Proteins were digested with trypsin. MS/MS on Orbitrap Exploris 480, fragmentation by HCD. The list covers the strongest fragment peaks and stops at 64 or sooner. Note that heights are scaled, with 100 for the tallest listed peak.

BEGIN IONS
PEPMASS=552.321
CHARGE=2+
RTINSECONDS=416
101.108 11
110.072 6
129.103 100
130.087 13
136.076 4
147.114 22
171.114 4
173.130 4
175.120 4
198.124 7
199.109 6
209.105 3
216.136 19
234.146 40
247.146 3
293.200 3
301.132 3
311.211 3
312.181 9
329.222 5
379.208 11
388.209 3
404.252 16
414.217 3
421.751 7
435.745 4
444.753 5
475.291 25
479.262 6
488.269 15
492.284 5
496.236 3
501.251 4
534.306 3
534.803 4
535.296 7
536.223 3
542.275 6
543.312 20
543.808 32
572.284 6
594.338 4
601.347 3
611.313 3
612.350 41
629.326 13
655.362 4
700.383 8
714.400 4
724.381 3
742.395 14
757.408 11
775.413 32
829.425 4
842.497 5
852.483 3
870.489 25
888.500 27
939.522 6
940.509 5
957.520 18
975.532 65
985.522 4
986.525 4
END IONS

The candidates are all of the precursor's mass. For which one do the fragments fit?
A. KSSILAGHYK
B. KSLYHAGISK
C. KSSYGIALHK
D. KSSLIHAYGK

Answer: B
Matches among the b and y ions: 8 for A, 21 for B, 8 for C and 8 for D.

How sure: 90%
Peak annotations: 101.108 is a1 | 110.072 is Imm-H | 129.103 is y1-H2O | 130.087 is y1-NH3 | 136.076 is Imm-Y | 147.114 is y1 | 171.114 is GI internal | 198.124 is b2-H2O | 199.109 is b2-NH3 | 209.105 is HA internal | 216.136 is b2 | 234.146 is y2 | 301.132 is YH internal | 311.211 is b3-H2O | 329.222 is b3 | 379.208 is b7++ | 388.209 is y7++ | 404.252 is y4 | 414.217 is LYH internal | 435.745 is b8++ | 444.753 is y8++ | 475.291 is y5 | 479.262 is b9++ | 488.269 is y9++ | 492.284 is b4 | 501.251 is SLYH internal | 543.312 is prec-H2O++ | 543.808 is prec-NH3++ | 594.338 is y6-H2O | 612.350 is y6 | 700.383 is b6 | 757.408 is b7 | 775.413 is y7 | 842.497 is a8 | 852.483 is b8-H2O | 870.489 is b8 | 888.500 is y8 | 957.520 is b9 | 975.532 is y9